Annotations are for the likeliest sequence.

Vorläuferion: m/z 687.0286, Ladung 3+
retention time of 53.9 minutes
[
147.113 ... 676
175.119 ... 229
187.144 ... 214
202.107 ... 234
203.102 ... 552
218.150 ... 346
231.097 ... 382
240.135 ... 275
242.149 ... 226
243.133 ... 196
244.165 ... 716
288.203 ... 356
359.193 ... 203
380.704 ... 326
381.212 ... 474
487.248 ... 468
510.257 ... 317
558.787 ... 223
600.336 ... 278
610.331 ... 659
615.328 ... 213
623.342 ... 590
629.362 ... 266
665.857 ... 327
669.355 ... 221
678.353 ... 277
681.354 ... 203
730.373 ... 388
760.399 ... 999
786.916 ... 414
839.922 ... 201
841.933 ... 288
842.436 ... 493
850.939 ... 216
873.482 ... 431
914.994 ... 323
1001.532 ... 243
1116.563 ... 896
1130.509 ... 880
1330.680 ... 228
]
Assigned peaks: 147.113 y1, 203.102 a2, 218.150 y2, 231.097 b2, 242.149 internal-QL, 243.133 internal-LE, 359.193 b3, 380.704 y6++, 381.212 y3, 487.248 b4, 510.257 y4, 558.787 y9++, 600.336 b5, 610.331 y15+++, 615.328 y10++, 623.342 y5, 665.857 y11++, 681.354 prec-NH3+++, 730.373 y12++, 760.399 y6, 786.916 y13++, 841.933 y14-H2O++, 842.436 y14-NH3++, 850.939 y14++, 873.482 y7, 914.994 y15++, 1001.532 y8, 1116.563 y9
Proposed peptides: {"TEKQLETIDQLHLEYAK": "confident, 99%"}
PTMs: none
Precursor error: +0.3 ppm
Bonds covered: 15 of 16

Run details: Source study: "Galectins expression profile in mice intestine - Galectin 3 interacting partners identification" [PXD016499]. Species: Mus musculus. Experimental condition: strain: C57BL/6; material: jejunum enterocytes. The digesting enzyme was trypsin. Fragmentation technique: HCD.